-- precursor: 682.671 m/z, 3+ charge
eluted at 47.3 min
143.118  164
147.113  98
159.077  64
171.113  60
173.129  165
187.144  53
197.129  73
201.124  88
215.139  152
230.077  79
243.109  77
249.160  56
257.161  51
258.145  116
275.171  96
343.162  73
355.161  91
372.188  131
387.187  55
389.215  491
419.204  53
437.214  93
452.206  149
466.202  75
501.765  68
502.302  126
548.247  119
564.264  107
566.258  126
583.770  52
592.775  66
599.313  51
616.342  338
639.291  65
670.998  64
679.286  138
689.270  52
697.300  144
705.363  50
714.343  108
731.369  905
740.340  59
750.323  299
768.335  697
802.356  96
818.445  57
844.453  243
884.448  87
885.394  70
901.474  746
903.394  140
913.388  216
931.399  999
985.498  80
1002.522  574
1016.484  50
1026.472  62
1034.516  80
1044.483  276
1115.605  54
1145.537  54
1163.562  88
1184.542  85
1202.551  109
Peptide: ELGHEMAYLTGIDNINQK (very high, 99%)
Calculated mass: 2044.9888 Da
Intensity explained: 87%
Bonds covered: 14 of 17
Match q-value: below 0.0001
Organism: Photorhabdus laumondii
Order not fixed by the main ion series: E1-H4
Peak labels:
143.118  164 int. LG-CO
147.113  98 y(1)
159.077  64 int. TG
171.113  60 int. LG
173.129  165 none
187.144  53 none
197.129  73 none
201.124  88 none
215.139  152 a(2)
230.077  79 int. DN
243.109  77 int. NQ
249.160  56 none
257.161  51 y(2)-H2O
258.145  116 y(2)-NH3
275.171  96 y(2)
343.162  73 int. IDN
355.161  91 none
372.188  131 y(3)-NH3
387.187  55 int. TGID
389.215  491 y(3)
419.204  53 b(4)-H2O
437.214  93 b(4)
452.206  149 none
466.202  75 b(8) 2+
501.765  68 y(9) 2+
502.302  126 y(4)
548.247  119 b(5)-H2O
564.264  107 b(10)-H2O 2+
566.258  126 b(5)
583.770  52 none
592.775  66 b(11)-H2O 2+
599.313  51 y(5)-NH3
616.342  338 y(5)
639.291  65 none
670.998  64 none
679.286  138 b(6)-H2O
689.270  52 none
697.300  144 b(6)
705.363  50 none
714.343  108 y(6)-NH3
731.369  905 y(6)
740.340  59 a(7)
750.323  299 b(7)-H2O
768.335  697 b(7)
802.356  96 none
818.445  57 none
844.453  243 y(7)
884.448  87 y(8)-NH3
885.394  70 none
901.474  746 y(8)
903.394  140 a(8)
913.388  216 b(8)-H2O
931.399  999 b(8)
985.498  80 y(9)-NH3
1002.522  574 y(9)
1016.484  50 a(9)
1026.472  62 b(9)-H2O
1034.516  80 none
1044.483  276 b(9)
1115.605  54 y(10)
1145.537  54 b(10)
1163.562  88 none
1184.542  85 b(11)-H2O
1202.551  109 b(11)

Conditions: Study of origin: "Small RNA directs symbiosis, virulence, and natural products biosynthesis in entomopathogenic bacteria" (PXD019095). The sample analysed here came from Photorhabdus laumondii. Enzymatic digestion was performed using trypsin. Instrument of acquisition: Q Exactive.